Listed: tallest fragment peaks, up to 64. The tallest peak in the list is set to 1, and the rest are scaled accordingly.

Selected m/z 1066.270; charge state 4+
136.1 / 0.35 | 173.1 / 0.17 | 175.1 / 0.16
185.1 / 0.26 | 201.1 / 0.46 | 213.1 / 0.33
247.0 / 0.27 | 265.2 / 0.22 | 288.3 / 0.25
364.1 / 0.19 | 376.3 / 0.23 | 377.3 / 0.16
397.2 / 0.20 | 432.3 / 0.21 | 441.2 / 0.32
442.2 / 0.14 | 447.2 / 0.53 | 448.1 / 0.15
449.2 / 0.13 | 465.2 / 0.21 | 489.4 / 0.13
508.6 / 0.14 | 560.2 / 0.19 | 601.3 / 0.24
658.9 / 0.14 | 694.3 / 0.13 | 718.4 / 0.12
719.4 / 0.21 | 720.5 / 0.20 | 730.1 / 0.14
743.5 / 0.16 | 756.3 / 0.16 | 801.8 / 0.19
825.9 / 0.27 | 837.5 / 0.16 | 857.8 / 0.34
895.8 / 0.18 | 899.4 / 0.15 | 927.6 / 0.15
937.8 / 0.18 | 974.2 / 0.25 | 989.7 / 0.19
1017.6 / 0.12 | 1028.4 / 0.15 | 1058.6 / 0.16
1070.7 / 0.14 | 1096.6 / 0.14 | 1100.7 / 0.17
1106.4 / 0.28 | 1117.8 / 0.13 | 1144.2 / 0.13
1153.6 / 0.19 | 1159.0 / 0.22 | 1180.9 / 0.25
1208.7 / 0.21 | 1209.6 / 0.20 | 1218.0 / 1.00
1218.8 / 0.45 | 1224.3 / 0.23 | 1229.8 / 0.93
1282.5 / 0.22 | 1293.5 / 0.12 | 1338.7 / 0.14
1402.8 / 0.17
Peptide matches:
#1 AEYTLPDLDYDYGALEPHISGQINELHHSKHHATYVK [highly likely, 90%]
Modified residues: none
Chemical formula: C192H281N51O60
Intensity explained: 21%
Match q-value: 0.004
Organism: Mycolicibacterium smegmatis
Neutral mass: 4261.051 Da
Peaks accounted for:
- 718.4: y6
- 1070.7: y9
- 989.7: y26+++
- 201.1: b2
- 364.1: b3
- 465.2: b4
- 837.5: y7-H2O
- 447.2: b4-H2O
- 560.2: b5-H2O
- 173.1: a2
- 1153.6: a10
- 136.1: imm Y
- 448.1: b4-H2O isotope

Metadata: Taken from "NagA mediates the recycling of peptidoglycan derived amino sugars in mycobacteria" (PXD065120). The sample was taken from Mycolicibacterium smegmatis. Sample details: material: whole cells; medium: Middlebrook 7H9; time: mid-exponential phase (OD600 0.8); genotype: wild type. Protease used: trypsin. Spectrometer: Orbitrap Fusion. Expect fragment mass errors of up to 0.5 m/z.